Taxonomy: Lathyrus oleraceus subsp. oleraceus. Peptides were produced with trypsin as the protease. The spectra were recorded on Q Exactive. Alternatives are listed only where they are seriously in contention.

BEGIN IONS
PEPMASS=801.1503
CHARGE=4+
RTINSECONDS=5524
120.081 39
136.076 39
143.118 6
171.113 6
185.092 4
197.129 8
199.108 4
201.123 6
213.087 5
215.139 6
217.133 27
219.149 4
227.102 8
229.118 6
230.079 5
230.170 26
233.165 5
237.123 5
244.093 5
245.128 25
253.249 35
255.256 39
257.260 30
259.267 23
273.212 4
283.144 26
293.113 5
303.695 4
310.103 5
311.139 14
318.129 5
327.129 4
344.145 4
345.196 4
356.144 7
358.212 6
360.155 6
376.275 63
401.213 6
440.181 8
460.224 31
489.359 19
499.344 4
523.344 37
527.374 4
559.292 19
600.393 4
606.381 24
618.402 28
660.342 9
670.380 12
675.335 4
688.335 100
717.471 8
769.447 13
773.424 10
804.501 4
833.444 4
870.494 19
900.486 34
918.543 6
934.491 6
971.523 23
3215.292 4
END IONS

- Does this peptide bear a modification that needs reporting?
  Yes. To report: a TMT 6/10/11-plex tag on the N-terminus, oxidation on M21 and a TMT 6/10/11-plex tag on K23.

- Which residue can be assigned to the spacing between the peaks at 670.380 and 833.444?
  Delta = 163.064; match: tyrosine (Y) (residue mass 163.063).

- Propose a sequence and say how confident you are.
  * (tmt)-DDVELVAVNDPFITTDYMTYM(ox)FK(tmt), 0.99

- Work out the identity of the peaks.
  120.081 = F immonium | 136.076 = Y immonium | 143.118 = internal VA-CO | 171.113 = internal VA | 185.092 = internal DP-CO | 197.129 = internal IT-H2O | 201.123 = internal VE-CO | 213.087 = internal DP | 215.139 = internal IT | 217.133 = internal PF-CO | 229.118 = internal VE | 230.079 = internal ND | 230.170 = whole tag | 245.128 = internal PF | 318.129 = internal TTD | 327.129 = internal NDP | 344.145 = internal DVE | 345.196 = b1 | 358.212 = internal PFI | 360.155 = internal DPF | 376.275 = y1 | 460.224 = b2 | 523.344 = y2 | 559.292 = b3 | 606.381 = y3-CH4SO | 660.342 = a4 | 670.380 = y3 | 675.335 = internal PFITTD | 688.335 = b4 | 769.447 = y4-CH4SO | 833.444 = y4 | 870.494 = y5-CH4SO | 900.486 = b6 | 934.491 = y5 | 971.523 = b7

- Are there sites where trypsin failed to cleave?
  No.